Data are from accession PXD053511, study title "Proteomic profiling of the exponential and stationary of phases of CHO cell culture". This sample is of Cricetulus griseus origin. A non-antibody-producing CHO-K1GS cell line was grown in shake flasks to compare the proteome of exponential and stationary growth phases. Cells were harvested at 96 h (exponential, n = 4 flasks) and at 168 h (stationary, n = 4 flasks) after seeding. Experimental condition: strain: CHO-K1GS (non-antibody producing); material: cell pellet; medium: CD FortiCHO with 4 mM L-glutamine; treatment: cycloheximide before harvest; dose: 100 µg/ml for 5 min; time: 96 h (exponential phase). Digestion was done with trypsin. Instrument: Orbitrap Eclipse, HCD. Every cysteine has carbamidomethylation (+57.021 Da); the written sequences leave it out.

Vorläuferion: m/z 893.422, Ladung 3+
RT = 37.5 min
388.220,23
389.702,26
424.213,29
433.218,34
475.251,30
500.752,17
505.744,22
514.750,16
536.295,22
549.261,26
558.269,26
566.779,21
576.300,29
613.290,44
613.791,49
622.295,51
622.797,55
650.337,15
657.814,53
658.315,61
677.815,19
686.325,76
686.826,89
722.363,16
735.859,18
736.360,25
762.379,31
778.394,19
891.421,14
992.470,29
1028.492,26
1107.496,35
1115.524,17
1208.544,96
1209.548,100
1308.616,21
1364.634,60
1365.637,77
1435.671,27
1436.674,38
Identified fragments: 388.220 (y4+), 475.251 (y5+ +S), 576.300 (y6+ +T), 762.379 (y7+ +W), 891.421 (y8+ +E), 992.470 (y9+ +T), 1107.496 (y10+ +D), 1208.544 (y11+ +T), 1364.634 (y13+ +GV), 1435.671 (y14+ +A), 536.295 (b4+), 650.337 (b5+ +N), 778.394 (b6+ +Q), 389.702 (b6++), 433.218 (b7++ +S), 1028.492 (b8+ +Y), 514.750 (b8++), 1115.524 (b9+ +S), 558.269 (b9++), 622.295 (b10++ +Q), 657.814 (b11++ +A), 686.325 (b12++ +G), 735.859 (b13++ +V), 424.213 (b7-H2O++), 505.744 (b8-H2O++), 549.261 (b9-H2O++), 613.290 (b10-H2O++), 677.815 (b12-NH3++), 613.791 (b10-H2O++ iso1), 622.797 (b10++ iso1), 658.315 (b11++ iso1), 686.826 (b12++ iso1), 736.360 (b13++ iso1), 1209.548 (y11+ iso1), 1365.637 (y13+ iso1), 1436.674 (y14+ iso1)
Leading candidate: RIEHNQSYSQAGVTDTEWTSGPSK, 99%
Modified residues: none | Calculated mass: 2677.2368 Da | Matched intensity: 95% | Observed mass: 2677.244 Da